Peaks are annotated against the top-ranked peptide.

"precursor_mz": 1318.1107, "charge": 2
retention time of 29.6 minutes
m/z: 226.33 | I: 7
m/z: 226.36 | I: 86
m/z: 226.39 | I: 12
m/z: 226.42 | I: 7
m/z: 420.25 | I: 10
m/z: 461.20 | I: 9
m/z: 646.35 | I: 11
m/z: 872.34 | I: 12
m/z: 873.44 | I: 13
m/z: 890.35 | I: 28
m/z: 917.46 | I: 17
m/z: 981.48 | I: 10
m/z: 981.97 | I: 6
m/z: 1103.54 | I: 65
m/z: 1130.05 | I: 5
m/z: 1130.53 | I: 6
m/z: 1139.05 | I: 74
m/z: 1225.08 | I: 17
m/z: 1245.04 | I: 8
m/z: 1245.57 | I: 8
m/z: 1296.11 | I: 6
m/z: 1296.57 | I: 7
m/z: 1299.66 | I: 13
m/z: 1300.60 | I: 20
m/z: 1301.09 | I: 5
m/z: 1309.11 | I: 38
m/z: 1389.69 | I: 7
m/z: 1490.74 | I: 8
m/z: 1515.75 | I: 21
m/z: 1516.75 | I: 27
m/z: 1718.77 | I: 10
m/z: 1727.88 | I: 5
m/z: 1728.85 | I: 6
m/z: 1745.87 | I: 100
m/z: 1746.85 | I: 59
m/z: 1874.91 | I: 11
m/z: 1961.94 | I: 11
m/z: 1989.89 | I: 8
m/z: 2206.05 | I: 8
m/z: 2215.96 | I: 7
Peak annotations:
420.25	y4
646.35	y6
917.46	y9
1389.69	y13
1490.74	y14
1745.87	y17
873.44	y17^2
1874.91	y18
1961.94	y19
981.48	y19^2
2206.05	y21
1103.54	y21^2
1139.05	y22^2
1225.08	y24^2
890.35	b9
1718.77	b17
1989.89	b20
2215.96	b22
1245.04	b25^2
1727.88	y17-H2O
1728.85	y17-NH3
1130.05	y22-H2O^2
1130.53	y22-NH3^2
872.34	b9-H2O
1309.11	prec-H2O^2
461.20	int PFSE
Best hit: GEGDAPFSEPGTTSTQRPSSPETATK (prob. 0.90)
Mods: none
Molecular formula: C109H171N31O45
Mass error: +0.9 ppm
Matched intensity: 64%
Bonds covered: 12 of 25
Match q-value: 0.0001
Source protein: Serine/arginine repetitive matrix protein 2 (SRRM2, Q9UQ35)
Position in protein: 304-329
Taxon: Homo sapiens
Precursor neutral mass: 2634.207 Da

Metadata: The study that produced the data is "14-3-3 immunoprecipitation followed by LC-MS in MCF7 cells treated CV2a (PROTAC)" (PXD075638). The biological material was derived from Homo sapiens. Conditions of this sample: strain: MCF7; material: cells; extract: pan-14-3-3 immunoprecipitation. The protein sample was treated with trypsin for digestion. Instrument and fragmentation method: Orbitrap Exploris 480, HCD.